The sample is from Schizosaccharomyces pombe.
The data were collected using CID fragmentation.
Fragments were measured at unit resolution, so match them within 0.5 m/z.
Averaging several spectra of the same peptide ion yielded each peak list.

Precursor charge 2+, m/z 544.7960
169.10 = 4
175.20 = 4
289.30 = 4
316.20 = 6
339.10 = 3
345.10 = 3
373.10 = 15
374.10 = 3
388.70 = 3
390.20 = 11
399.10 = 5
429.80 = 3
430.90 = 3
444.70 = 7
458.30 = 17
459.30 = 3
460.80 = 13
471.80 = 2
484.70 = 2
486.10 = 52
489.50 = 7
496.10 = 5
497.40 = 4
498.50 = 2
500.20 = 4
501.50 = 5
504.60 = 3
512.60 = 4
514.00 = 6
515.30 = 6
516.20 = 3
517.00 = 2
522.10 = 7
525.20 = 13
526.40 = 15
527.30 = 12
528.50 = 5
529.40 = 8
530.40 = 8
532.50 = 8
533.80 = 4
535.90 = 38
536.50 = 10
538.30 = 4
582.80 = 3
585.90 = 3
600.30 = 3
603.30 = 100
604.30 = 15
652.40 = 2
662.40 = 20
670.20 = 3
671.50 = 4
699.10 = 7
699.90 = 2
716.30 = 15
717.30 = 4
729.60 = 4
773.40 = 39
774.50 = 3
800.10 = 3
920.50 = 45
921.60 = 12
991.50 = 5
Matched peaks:
ion	m/z
y6	603.30
b5	486.10
y9	920.50
y8	773.40
parent-H2O 2+	535.90
a5	458.30
y6 13C	604.30
b4	373.10
y7	716.30
y9 2+	460.80
b6-H2O	525.20
y9 13C	921.60
y3	390.20
b3	316.20
y10	991.50
y1	175.20
y7 13C	717.30
b2	169.10
y2	289.30
a4	345.10
y8 13C	774.50
b4 13C	374.10
b7	600.30
Sequence: PAFGIGGVTNR
Posterior probability: 0.99
Mods: none
Molecular formula: C48H77N15O14
Calculated mass: 1087.5774 Da
Explained intensity: 66%
From protein: Uncharacterized membrane protein C365.16 (SPBC365.16, Q9Y7X4)
Order taken from the database: none